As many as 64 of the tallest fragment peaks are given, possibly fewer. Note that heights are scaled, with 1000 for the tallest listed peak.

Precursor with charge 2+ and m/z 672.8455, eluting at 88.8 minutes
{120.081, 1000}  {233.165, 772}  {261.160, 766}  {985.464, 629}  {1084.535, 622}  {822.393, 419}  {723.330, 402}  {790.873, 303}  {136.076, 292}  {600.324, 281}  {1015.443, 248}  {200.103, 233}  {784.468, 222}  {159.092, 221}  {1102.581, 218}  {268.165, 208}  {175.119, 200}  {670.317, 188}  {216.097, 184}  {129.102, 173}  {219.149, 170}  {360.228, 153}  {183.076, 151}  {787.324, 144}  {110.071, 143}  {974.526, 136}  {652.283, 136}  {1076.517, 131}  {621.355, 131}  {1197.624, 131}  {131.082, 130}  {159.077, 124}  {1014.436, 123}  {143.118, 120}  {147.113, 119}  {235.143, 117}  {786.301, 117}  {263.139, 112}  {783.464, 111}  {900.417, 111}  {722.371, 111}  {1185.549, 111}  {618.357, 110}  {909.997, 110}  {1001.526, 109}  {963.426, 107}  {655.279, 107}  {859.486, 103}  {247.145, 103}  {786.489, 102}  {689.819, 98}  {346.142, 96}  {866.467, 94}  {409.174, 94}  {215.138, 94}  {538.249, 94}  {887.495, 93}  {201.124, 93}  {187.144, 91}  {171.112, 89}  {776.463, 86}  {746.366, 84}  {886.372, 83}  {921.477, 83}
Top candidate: FLVYVANFDEK
Certainty: firm
Chemical formula: C65H93N13O18
Backbone bonds with an ion: 8 of 10
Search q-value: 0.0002
Observed mass: 1343.676 Da
Order not fixed by the main ion series: F8-E10
Annotated peaks: y1 at 147.113; y4 at 538.249; y5 at 652.283; y6 at 723.330; y7 at 822.393; y8 at 985.464; y9 at 1084.535; y10 at 1197.624; b2 at 261.160; b3 at 360.228; y1-18 at 129.102; a2 at 233.165; internal VA-28 at 143.118; internal VA at 171.112; internal VY-28 at 235.143; internal VY at 263.139; immonium F at 120.081; immonium Y at 136.076

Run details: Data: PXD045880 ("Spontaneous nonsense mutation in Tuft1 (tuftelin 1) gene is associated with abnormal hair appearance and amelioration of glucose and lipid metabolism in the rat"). The sample was taken from Rattus norvegicus. Sample conditions: strain: BXH6 recombinant inbred; material: liver; genotype: Tuft1 nonsense mutant. The protein sample was treated with trypsin for digestion. Run on Orbitrap Exploris 480, fragmented with HCD.